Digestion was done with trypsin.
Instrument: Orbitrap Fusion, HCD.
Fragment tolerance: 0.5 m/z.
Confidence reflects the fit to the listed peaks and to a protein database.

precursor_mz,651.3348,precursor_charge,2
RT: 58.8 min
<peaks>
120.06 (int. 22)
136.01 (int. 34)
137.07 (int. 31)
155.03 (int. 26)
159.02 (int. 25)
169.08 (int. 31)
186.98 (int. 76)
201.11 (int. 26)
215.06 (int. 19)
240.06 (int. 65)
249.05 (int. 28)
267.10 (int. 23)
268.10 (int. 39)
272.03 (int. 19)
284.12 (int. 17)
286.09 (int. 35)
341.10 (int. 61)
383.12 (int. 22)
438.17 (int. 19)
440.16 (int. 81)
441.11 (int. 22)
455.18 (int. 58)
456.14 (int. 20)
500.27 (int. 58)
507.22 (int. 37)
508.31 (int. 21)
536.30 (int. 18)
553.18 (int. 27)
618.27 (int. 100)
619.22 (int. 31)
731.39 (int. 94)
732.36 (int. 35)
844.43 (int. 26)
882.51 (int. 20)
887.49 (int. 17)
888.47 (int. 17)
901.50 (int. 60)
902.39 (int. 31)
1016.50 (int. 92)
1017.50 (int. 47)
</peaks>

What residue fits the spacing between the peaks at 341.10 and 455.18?
Difference 114.08, in line with asparagine (N) (residue mass 114.04).

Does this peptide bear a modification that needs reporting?
Yes. Modification entry: a heavy SILAC label on K11.

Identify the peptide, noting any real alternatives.
EGVDGLLYNWK[+8.0142] [firm, 99%]

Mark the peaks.
136.01 immonium Y
155.03 y1
169.08 b2-18
186.98 b2
268.10 b3-18
286.09 b3
341.10 y2
383.12 b4-18
438.17 y3-17
440.16 b5-18
441.11 b5-18 isotope
455.18 y3
456.14 y3 isotope
553.18 b6-18
618.27 y4
619.22 y4 isotope
731.39 y5
732.36 y5 isotope
844.43 y6
901.50 y7
902.39 y7 isotope
1016.50 y8
1017.50 y8 isotope

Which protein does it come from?
Protein PET10 (PET10, P36139), residues 95 to 105.

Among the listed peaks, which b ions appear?
b2 and b3.

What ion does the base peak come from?
m/z 618.27 corresponds to y4, i.e. the last 4 residues (YNWK), charge 1+.